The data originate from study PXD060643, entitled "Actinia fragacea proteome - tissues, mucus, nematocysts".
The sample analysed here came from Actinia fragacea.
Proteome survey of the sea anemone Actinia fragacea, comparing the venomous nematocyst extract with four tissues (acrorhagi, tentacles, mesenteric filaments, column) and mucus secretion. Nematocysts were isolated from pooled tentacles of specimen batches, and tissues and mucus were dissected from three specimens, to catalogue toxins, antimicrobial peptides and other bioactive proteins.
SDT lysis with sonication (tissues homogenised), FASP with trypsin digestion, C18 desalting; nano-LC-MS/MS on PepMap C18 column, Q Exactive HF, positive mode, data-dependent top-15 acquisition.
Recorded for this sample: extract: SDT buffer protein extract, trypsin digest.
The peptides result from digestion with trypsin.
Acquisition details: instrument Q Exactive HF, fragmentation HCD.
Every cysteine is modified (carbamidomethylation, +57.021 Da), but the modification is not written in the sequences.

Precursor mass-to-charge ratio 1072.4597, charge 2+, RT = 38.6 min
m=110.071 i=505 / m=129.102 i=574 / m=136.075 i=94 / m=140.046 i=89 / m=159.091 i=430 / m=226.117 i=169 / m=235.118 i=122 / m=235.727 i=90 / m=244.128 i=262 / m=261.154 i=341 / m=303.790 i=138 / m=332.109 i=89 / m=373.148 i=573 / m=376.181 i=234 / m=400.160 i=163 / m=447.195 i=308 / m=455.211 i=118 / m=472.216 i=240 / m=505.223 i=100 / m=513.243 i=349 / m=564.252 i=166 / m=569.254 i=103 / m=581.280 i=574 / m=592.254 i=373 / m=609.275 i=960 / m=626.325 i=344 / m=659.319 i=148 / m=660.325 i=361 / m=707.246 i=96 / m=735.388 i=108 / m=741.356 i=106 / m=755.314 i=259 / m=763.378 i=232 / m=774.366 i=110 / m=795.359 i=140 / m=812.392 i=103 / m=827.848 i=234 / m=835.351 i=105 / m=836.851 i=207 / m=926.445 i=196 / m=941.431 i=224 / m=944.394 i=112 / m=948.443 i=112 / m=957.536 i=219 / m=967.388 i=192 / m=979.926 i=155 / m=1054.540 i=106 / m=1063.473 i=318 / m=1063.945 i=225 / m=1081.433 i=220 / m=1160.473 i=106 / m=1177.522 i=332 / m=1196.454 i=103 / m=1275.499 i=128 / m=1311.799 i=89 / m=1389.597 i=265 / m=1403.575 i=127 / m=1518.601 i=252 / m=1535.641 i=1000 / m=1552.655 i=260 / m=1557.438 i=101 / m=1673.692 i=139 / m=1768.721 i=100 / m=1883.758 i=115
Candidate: GEWVHPEIDNPDYSEDKN
Confidence: confident, 99%
Close rivals: none
Calculated monoisotopic mass: 2142.9130 Da
Precursor mass error: -3.8 ppm
Explained intensity: 63%
Bond coverage: 11 of 17
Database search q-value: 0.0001
Precursor neutral mass: 2142.905 Da
Termini: one end was not made by the enzyme
Stretches of unproven order: G1-W3, P6-I8, P11-D12, K17-N18
Fragment annotation:
1535.641	y13
609.275	b5
581.280	a5
373.148	b3
110.071	imm H
159.091	imm W
592.254	y5
261.154	y2
1177.522	b10
1063.473	b9
1389.597	b12
244.128	y2-NH3
1552.655	b13
755.314	y6
1518.601	y13-NH3
472.216	b4
376.181	y3
827.848	y14-H2O++
1063.945	parent-NH3++
1081.433	y9
836.851	y14++
967.388	y8
235.118	internal HP
455.211	internal PEID
1883.758	b16
948.443	b8
569.254	internal PEIDN
1196.454	y10
505.223	y4
1768.721	b15
707.246	internal PDYSED
136.075	imm Y
332.109	internal SED